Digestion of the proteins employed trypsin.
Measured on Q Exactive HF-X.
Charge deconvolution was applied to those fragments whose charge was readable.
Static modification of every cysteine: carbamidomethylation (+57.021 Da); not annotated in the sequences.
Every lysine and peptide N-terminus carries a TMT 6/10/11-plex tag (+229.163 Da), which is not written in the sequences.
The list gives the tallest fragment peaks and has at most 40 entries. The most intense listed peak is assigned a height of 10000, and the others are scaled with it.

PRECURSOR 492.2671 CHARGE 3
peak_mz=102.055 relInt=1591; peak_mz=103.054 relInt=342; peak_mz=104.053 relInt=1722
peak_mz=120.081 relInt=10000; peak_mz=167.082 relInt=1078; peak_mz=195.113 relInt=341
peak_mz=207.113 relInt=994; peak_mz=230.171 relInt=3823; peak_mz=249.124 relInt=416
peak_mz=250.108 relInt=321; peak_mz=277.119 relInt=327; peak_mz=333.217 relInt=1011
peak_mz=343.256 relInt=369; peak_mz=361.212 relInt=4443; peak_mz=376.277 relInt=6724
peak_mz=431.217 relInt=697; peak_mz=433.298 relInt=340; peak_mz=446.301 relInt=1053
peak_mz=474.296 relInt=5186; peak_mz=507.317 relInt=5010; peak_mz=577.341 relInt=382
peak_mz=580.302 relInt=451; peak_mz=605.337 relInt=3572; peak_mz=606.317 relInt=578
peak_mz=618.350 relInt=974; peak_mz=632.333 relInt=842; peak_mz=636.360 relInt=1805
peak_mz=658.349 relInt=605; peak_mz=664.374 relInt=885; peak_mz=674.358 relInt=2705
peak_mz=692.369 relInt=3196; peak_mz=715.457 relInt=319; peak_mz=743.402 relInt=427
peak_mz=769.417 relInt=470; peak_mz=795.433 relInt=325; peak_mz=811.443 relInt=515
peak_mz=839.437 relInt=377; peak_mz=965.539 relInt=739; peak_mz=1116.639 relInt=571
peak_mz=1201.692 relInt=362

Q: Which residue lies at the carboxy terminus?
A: Lysine (K)

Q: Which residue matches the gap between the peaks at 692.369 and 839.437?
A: The gap comes to 147.068. The residue that fits is phenylalanine (F), residue mass 147.068.

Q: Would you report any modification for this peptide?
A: Nope.

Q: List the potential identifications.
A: {"MIMSFEMK": "99%"}

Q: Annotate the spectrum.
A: 102.055 (imm(E)), 104.053 (imm(M)), 120.081 (imm(F)), 230.171 (tag ion), 249.124 (internal-FE-CO), 277.119 (internal-FE), 333.217 (a1), 361.212 (b1), 376.277 (y1), 446.301 (a2), 474.296 (b2), 507.317 (y2), 577.341 (a3), 605.337 (b3), 618.350 (y3-H2O), 636.360 (y3), 664.374 (a4), 674.358 (b4-H2O), 692.369 (b4), 811.443 (a5), 839.437 (b5)

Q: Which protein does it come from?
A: U2 snRNP-associated SURP motif-containing protein (U2SURP, O15042), residues 342 to 349.

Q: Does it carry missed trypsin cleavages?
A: None present.

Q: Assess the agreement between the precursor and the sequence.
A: The m/z calculates to 492.2673, so the error is -0.3 ppm.

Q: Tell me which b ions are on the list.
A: b1, b2, b3, b4 and b5.